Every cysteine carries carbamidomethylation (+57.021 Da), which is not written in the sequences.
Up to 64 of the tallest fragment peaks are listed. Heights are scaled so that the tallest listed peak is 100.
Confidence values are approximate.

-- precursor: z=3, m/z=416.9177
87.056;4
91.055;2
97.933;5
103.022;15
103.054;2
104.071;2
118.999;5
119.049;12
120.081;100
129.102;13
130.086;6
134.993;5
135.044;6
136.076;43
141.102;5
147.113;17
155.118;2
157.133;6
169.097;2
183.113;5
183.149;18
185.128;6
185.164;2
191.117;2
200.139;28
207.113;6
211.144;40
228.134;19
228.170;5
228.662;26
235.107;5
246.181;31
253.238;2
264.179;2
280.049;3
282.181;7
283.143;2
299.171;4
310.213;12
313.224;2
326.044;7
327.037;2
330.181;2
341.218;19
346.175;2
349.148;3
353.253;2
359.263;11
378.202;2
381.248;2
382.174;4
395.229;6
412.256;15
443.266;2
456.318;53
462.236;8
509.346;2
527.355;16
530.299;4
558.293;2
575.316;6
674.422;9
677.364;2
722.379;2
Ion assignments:
- a1, 87.056
- imm. F, 120.081
- y1-H2O, 129.102
- y1-NH3, 130.086
- imm. Y, 136.076
- AP-CO internal, 141.102
- y1, 147.113
- IA-CO internal, 157.133
- AP internal, 169.097
- PL-CO internal, 183.149
- IA internal, 185.128
- a2, 200.139
- AY-CO internal, 207.113
- PL internal, 211.144
- b2, 228.134
- y2-H2O, 228.170
- y4++, 228.662
- AY internal, 235.107
- y2, 246.181
- y5++, 264.179
- APL internal, 282.181
- PLV internal, 310.213
- a3, 313.224
- b3, 341.218
- y3, 359.263
- APLV internal, 381.248
- AYF internal, 382.174
- b4-NH3, 395.229
- b4, 412.256
- y4, 456.318
- y5, 527.355
- b5-NH3, 558.293
- b5, 575.316
- y6, 674.422
- b6, 722.379
Proposed peptide: NLIAYFAPLVK
Assignment confidence: 99%
Alternatives: none
Elemental formula: C62H97N13O14 | Mass error: +2.8 ppm | Bond coverage: 9 of 10 | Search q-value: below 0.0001 | Neutral mass: 1247.731 Da | Residues the ladder does not order: N1-L2

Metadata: Biological source: Nematostella vectensis. Proteolytic enzyme: trypsin. The instrument in this experiment was Q Exactive; ions were fragmented by HCD.